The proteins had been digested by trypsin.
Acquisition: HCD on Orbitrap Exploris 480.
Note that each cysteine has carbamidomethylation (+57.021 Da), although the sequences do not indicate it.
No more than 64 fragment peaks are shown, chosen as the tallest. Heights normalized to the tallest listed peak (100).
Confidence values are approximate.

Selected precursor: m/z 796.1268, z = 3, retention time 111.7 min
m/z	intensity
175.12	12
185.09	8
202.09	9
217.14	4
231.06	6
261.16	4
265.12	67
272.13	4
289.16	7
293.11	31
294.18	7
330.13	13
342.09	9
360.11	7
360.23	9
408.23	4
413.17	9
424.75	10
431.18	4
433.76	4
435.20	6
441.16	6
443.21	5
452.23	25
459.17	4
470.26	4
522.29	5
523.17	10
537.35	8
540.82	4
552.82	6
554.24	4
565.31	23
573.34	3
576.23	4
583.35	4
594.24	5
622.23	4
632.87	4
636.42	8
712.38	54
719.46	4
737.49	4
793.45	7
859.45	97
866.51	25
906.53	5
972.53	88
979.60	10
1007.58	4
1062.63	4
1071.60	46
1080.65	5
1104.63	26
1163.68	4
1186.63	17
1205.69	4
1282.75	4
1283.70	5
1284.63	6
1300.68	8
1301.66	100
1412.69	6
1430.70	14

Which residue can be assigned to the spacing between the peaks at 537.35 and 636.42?
It works out to 99.07, which fits valine (V) (residue mass 99.07).

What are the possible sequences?
1) RGPIIVTELTTTPTLSAIVEFK (firm, 99%)

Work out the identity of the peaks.
294.18 y2 +FK, 522.29 y4 +VE, 793.45 y7 +SAI, 906.53 y8 +L, 1007.58 y9 +T, 1104.63 y10 +P, 552.82 y10++, 1205.69 y11 +T, 537.35 b5, 636.42 b6 +V, 866.51 b8 +TE, 433.76 b8++, 979.60 b9 +L, 1080.65 b10 +T, 540.82 b10++, 1282.75 b12 +TT, 719.46 b7-H2O, 360.23 b7-H2O++, 424.75 b8-H2O++, 1062.63 b10-H2O, 1163.68 b11-H2O, 632.87 b12-H2O++
Likely interfering peptide: YENDVLFFIYNR (2+), giving 175.12 y1, 289.16 y2, 293.11 b2, 452.23 y3, 565.31 y4, 712.38 y5, 859.45 y6, 972.53 y7, 1071.60 y8, 1186.63 y9, 1300.68 y10